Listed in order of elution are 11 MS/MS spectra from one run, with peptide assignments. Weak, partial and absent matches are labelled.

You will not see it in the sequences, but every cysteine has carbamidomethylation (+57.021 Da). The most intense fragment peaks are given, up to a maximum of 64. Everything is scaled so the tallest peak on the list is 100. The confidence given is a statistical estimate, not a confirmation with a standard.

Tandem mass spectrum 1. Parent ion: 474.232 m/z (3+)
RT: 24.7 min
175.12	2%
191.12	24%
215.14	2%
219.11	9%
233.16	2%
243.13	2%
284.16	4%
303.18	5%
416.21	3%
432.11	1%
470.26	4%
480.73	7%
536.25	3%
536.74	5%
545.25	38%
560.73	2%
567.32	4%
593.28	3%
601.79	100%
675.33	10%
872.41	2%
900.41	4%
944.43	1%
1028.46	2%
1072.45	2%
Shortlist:
* AFLEENQ[Deamidated]REQR	moderate
* AFLEEN[Deamidated]QREQR	very low
* AFLEENQREQ[Deamidated]R	very low
The site of the modification is ambiguous.
Species: Ferrimicrobium acidiphilum
Peak assignments, taking the likeliest candidate:
y1: 175.12
y2: 303.18
y6(2+): 416.21
y7(2+): 480.73
y8(2+): 545.25
y9(2+): 601.79
y10(2+): 675.33
b2: 219.11
y8-H2O(2+): 536.25
y8-NH3(2+): 536.74
y9-NH3(2+): 593.28
a2: 191.12
internal LE-CO: 215.14
internal LE: 243.13

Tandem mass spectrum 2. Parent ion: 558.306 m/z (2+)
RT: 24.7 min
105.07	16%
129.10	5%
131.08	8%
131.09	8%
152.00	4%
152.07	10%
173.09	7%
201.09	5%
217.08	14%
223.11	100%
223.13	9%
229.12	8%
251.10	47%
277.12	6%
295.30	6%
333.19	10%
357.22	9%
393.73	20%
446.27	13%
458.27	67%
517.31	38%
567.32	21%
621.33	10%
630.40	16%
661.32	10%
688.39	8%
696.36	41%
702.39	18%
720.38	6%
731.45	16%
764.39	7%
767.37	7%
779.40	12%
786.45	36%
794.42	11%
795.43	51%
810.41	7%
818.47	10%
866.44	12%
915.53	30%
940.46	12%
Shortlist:
* EAPSTLAITGR	very high
PTMs: none | Molecular formula: C47H82N14O17 | Matched intensity: 29% | Species: Ferrimicrobium acidiphilum
Peak assignments:
y3: 333.19
y4: 446.27
y5: 517.31
y6: 630.40
y7: 731.45
y8: 818.47
y9: 915.53
y9(2+): 458.27
b2: 201.09
y7-H2O(2+): 357.22
a2: 173.09

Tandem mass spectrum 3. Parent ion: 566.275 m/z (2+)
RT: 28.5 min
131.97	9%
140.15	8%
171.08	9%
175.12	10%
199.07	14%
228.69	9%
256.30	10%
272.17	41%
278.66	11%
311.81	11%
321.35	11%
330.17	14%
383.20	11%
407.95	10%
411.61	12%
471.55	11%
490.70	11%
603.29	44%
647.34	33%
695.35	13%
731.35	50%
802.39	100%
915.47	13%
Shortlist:
* ESIAQW[Oxidation]EPR	moderate
Peak assignments:
y1: 175.12
y2: 272.17
y4: 603.29
y6: 802.39
y7: 915.47
b3: 330.17
b2-H2O: 199.07
b4-H2O: 383.20

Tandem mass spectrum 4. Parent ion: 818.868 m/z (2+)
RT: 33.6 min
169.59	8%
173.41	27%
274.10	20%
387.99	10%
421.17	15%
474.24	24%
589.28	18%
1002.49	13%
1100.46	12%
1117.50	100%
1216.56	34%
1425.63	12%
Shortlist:
* N[Deamidated]GTFVN[Deamidated]GDQIDAPMR	low
* N[Deamidated]GTFVNGDQ[Deamidated]IDAPMR	very low
The site of the modification is ambiguous.
Species: Ferrimicrobium acidiphilum
Peak assignments, taking the likeliest candidate:
y5: 589.28
y10: 1117.50
y11: 1216.56
b3: 274.10
b4: 421.17
y10-NH3: 1100.46

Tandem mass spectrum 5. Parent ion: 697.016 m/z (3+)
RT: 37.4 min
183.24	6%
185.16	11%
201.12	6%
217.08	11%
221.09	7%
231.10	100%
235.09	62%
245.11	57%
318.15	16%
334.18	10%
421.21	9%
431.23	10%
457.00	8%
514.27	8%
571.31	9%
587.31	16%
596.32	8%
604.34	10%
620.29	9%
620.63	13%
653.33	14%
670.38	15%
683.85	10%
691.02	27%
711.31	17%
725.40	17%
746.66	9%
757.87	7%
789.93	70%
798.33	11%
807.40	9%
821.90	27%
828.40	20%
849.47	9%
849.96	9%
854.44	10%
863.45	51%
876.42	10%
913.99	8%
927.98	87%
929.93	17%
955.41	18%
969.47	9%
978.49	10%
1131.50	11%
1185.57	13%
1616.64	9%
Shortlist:
* LVKDDVLSSIHIEEFETD	high
PTMs: none | Molecular formula: C92H145N21O34 | Matched intensity: 55% | Species: Ferrimicrobium acidiphilum
Peak assignments:
y2: 235.09
b5: 571.31
b6: 670.38
b11(2+): 604.34
b13(2+): 725.40
b14(2+): 789.93
b15(2+): 863.45
b16(2+): 927.98
y2-H2O: 217.08
y16-H2O(2+): 929.93
b15-H2O(2+): 854.44
a2: 185.16
p-H2O(3+): 691.02
internal ET: 231.10

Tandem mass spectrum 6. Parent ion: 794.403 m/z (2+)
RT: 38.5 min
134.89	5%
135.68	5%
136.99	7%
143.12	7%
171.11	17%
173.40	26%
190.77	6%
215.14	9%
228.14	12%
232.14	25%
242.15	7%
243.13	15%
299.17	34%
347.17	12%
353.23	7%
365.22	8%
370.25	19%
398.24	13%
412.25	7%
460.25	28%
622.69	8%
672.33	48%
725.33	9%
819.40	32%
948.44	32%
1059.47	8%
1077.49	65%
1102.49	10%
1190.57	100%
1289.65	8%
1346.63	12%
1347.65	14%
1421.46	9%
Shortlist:
* AVAGVLEQ[Deamidated]FPDLN[Deamidated]GR	very high
PTMs: deamidation on Q8 and deamidation on N13 | Molecular formula: C70H110N18O24 | Matched intensity: 79% | Species: Ferrimicrobium acidiphilum
Peak assignments:
y2: 232.14
y3: 347.17
y4: 460.25
y6: 672.33
y7: 819.40
y8: 948.44
y9: 1077.49
y10: 1190.57
y11: 1289.65
b2: 171.11
b3: 242.15
b4: 299.17
b5: 398.24
y9-H2O: 1059.47
a2: 143.12
a5: 370.25
internal LE-CO: 215.14
internal VAG: 228.14
internal LE: 243.13

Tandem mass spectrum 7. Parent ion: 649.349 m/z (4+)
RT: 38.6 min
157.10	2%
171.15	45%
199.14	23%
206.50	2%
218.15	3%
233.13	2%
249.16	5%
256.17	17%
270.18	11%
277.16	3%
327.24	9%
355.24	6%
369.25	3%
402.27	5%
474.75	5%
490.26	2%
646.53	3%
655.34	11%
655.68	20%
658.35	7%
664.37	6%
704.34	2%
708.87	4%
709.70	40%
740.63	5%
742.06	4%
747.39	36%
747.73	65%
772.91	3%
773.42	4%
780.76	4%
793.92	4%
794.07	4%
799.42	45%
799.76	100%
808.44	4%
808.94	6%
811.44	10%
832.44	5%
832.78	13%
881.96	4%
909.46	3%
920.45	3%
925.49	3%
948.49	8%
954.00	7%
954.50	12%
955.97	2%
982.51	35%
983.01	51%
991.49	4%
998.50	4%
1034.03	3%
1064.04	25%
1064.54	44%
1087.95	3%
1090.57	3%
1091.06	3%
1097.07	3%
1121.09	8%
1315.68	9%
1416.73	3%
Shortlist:
* VVGVIYGGSFAKTPAAQHFFDALAK	very high
PTMs: none | Molecular formula: C123H184N30O32 | Matched intensity: 89% | Species: Ferrimicrobium acidiphilum
Peak assignments:
y2: 218.15
y4: 402.27
y6: 664.37
y7: 811.44
y8: 948.49
y8(2+): 474.75
y12: 1315.68
y12(2+): 658.35
y13: 1416.73
y13(2+): 708.87
y14(2+): 772.91
y15(2+): 808.44
y16(2+): 881.96
y17(2+): 925.49
y18(2+): 954.00
y19(2+): 982.51
y19(3+): 655.34
y20(2+): 1064.04
y20(3+): 709.70
y21(3+): 747.39
y23(3+): 799.42
b2: 199.14
b3: 256.17
b4: 355.24
b21(2+): 1097.07
a2: 171.15
a4: 327.24
internal VG: 157.10
internal IY-CO: 249.16
internal GVI: 270.18
internal IY: 277.16
internal VGVI: 369.25
y19(3+) iso1: 655.68
y21(3+) iso1: 747.73
y14(2+) iso1: 773.42
y23(3+) iso1: 799.76
y15(2+) iso1: 808.94
y18(2+) iso1: 954.50
y19(2+) iso1: 983.01
y20(2+) iso1: 1064.54

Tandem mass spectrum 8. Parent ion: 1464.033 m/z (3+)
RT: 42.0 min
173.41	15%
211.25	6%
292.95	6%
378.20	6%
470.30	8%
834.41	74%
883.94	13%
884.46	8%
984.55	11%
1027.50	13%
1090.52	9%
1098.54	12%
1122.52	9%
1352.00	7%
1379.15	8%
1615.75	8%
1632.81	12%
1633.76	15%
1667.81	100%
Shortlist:
* VYWVLN[Deamidated]GYTTSANYPYAQSANTSAVPSGSQLANANYNYIR	very low
* VYWVLNGYTTSANYPYAQSANTSAVPSGSQLANANYNYIR at M+1	very low
* VYWVLNGYTTSAN[Deamidated]YPYAQSANTSAVPSGSQLANANYNYIR	very low
The extra dalton could be deamidation or an isotope peak.
Peak assignments, taking the likeliest candidate:
y8: 1027.50
y9: 1098.54
y15: 1667.81
y15(2+): 834.41
y16(2+): 883.94
y26(2+): 1379.15
b14: 1633.76
b14-H2O: 1615.75

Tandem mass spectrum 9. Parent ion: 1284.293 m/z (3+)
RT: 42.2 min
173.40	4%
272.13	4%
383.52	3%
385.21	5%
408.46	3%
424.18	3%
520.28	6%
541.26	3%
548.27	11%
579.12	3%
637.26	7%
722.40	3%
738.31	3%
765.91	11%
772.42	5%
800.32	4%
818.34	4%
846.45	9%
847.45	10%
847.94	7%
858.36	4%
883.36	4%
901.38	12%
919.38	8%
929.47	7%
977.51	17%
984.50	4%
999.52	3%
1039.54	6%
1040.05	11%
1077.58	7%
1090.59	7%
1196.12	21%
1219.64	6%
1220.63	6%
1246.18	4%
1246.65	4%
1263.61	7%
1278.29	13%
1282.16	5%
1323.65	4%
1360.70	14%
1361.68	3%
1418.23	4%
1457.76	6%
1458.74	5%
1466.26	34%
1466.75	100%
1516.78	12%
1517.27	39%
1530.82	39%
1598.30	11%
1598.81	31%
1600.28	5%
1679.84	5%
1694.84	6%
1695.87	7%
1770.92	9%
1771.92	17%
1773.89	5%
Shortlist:
* GFEGTYYTPDGTAVPITLASNPSHLEAVDGVVEGMVR at M+1	low
Peak assignments:
y8: 846.45
y16: 1694.84
y16(2+): 847.94
y23(2+): 1196.12
y29(2+): 1466.26
y30(2+): 1516.78
y31(2+): 1598.30
y32(2+): 1679.84
b7: 818.34
b8: 919.38
y29-NH3(2+): 1457.76
b6-H2O: 637.26
b7-H2O: 800.32
b8-H2O: 901.38
p-NH3(3+): 1278.29
internal VDG: 272.13
internal GVVE: 385.21
y8 iso1: 847.45
y29(2+) iso1: 1466.75
y30(2+) iso1: 1517.27
y31(2+) iso1: 1598.81

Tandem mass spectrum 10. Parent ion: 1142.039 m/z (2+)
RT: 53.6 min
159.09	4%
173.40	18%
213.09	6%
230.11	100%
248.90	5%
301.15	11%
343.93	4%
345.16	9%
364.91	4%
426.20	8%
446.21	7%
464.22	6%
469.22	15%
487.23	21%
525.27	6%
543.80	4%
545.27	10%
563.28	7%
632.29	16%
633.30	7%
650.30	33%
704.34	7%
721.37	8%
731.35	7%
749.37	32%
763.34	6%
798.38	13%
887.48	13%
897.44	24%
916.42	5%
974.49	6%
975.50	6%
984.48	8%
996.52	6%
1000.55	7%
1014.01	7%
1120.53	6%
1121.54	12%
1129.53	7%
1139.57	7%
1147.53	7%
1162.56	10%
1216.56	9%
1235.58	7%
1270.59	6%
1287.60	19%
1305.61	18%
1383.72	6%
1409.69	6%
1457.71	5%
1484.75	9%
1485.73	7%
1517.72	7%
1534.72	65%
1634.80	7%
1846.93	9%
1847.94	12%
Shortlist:
* SAWAAYVPGAFPDNVVSYSAPN	high
PTMs: none | Molecular formula: C106H147N25O32 | Matched intensity: 51% | Species: Ferrimicrobium acidiphilum
Peak assignments:
y2: 230.11
y3: 301.15
y15: 1534.72
b3: 345.16
b5: 487.23
b6: 650.30
b7: 749.37
b10: 974.49
b11: 1121.54
y2-NH3: 213.09
b5-H2O: 469.22
b6-H2O: 632.29
b7-H2O: 731.35
a7: 721.37
internal PDNV: 426.20
internal PDNVV: 525.27
immonium W: 159.09

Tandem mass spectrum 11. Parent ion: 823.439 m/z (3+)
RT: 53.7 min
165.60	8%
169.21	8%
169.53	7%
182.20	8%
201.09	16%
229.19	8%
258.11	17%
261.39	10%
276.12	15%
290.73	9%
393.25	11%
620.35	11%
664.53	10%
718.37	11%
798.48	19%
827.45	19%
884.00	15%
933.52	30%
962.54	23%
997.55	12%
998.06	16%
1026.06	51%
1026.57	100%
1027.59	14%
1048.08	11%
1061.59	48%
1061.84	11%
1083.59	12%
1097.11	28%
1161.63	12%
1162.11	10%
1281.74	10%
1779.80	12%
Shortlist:
* TKENIVLFIDEIHTLVGAGAAEGA	high
PTMs: none | Molecular formula: C110H178N28O36 | Matched intensity: 64% | Species: Ferrimicrobium acidiphilum
Peak assignments:
y3: 276.12
b7: 798.48
b14(2+): 827.45
b15(2+): 884.00
b16(2+): 933.52
b18(2+): 997.55
b19(2+): 1026.06
b20(2+): 1061.59
b21(2+): 1097.11
b22(2+): 1161.63
y3-H2O: 258.11
internal AE: 201.09
b19(2+) iso1: 1026.57

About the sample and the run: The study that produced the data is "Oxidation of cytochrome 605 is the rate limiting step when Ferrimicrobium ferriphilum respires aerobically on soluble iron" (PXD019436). Biological source: Ferrimicrobium acidiphilum DSM 19497. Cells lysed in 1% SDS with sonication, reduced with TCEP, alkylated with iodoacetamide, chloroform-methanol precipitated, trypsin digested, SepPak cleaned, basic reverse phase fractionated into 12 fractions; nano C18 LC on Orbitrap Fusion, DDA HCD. Sample conditions: strain: DSM 19497; material: cells. Digestion: trypsin. The measurements used Orbitrap Fusion as the mass spectrometer and HCD for fragmentation.